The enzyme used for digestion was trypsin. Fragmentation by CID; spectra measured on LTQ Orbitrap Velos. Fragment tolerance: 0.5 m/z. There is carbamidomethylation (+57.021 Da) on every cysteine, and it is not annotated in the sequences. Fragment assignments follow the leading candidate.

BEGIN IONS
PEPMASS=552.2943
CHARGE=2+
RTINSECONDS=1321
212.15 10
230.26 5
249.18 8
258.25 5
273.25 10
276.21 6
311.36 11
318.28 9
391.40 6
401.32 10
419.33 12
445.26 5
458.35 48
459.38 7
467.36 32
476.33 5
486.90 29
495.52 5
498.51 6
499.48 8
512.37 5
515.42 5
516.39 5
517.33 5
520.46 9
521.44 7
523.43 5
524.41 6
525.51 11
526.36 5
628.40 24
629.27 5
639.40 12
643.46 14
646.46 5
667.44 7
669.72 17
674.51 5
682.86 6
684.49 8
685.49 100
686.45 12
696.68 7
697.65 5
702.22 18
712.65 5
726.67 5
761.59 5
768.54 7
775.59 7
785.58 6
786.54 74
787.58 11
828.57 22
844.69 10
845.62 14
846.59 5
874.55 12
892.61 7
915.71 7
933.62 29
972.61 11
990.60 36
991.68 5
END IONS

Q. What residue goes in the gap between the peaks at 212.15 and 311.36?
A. A difference of 99.21 is observed; it matches valine (V), residue mass 99.07.

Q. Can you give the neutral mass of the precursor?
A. 1102.574 Da. Working: subtract the proton mass 1.00728 from the m/z, then multiply by 2.

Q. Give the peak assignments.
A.
m/z 212.15: y2
m/z 311.36: y3
m/z 318.28: b3
m/z 391.40: a4
m/z 401.32: b4-H2O
m/z 419.33: b4
m/z 458.35: b5-H2O
m/z 459.38: b5-H2O 13C
m/z 467.36: y9^2+
m/z 476.33: b5
m/z 486.90: y10-H2O^2+
m/z 523.43: y5-H2O
m/z 524.41: y5-NH3
m/z 628.40: y6
m/z 629.27: y6 13C
m/z 646.46: b7-H2O
m/z 667.44: y7-H2O
m/z 685.49: y7
m/z 686.45: y7 13C
m/z 768.54: y8-H2O
m/z 786.54: y8
m/z 787.58: y8 13C
m/z 874.55: b9-H2O
m/z 892.61: b9
m/z 933.62: y9
m/z 972.61: y10-H2O
m/z 990.60: y10
m/z 991.68: y10 13C

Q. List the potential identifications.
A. IGFTGSTEVGK(+8) (very high)

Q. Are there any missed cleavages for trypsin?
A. Missed sites: 0.

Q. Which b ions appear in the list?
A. b3, b4, b5 and b9.

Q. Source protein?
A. Cytosolic 10-formyltetrahydrofolate dehydrogenase (Aldh1l1, Q8R0Y6), residues 646 to 656.